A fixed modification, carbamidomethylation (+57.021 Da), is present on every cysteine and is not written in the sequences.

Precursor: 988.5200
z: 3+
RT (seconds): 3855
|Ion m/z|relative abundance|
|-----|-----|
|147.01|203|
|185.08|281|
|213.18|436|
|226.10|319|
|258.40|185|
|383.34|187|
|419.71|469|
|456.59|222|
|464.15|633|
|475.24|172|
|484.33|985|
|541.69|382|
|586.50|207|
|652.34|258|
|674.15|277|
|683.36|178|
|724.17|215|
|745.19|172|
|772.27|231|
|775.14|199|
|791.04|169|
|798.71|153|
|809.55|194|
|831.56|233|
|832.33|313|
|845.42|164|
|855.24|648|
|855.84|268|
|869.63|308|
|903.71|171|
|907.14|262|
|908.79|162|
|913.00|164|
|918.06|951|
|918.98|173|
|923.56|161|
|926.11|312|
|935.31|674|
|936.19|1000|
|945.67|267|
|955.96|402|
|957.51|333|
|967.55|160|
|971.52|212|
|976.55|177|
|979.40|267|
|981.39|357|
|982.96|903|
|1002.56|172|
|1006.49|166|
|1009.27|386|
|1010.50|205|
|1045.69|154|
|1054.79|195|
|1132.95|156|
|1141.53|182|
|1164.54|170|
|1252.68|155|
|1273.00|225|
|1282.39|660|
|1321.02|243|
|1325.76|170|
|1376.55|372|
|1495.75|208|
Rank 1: VLTSPAINVTDADRITVDDEPLPARER
Posterior probability: 0.90
Elemental formula: C126H211N37O45 | Calculated mass: 2962.5360 Da | Mass error: +0.7 ppm | Matched intensity: 40% | Bonds covered: 9 of 26 | Protein: Pseudouridine synthase (KEC54_21785, A0AAX3WC06) | Taxon: Methylorubrum extorquens
Matched peaks: 419.71 = y7++; 967.55 = y8+ +E; 484.33 = y8++; 541.69 = y9++ +D; 1141.53 = y20++; 1282.39 = y23++ +PAI; 855.24 = y23+++; 1325.76 = y24++ +S; 1376.55 = y25++ +T; 955.96 = y26+++ +L; 213.18 = b2+ +VL; 1252.68 = b24++; 383.34 = b4-H2O+; 1164.54 = b12-H2O+; 775.14 = b15-H2O++; 1054.79 = b20-H2O++; 185.08 = a2+; 918.06 = y25+++ or y16-H2O++; 982.96 = precursor-H2O+++

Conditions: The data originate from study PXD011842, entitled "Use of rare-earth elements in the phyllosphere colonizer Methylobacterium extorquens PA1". Sampled organism(s): Methylorubrum extorquens PA1. Recorded for this sample: strain: PA1; material: bacterial cells. Digestion of the proteins employed trypsin. The instrument was Orbitrap Fusion, and the fragmentation method was HCD. Fragment m/z values are accurate only to about 0.5.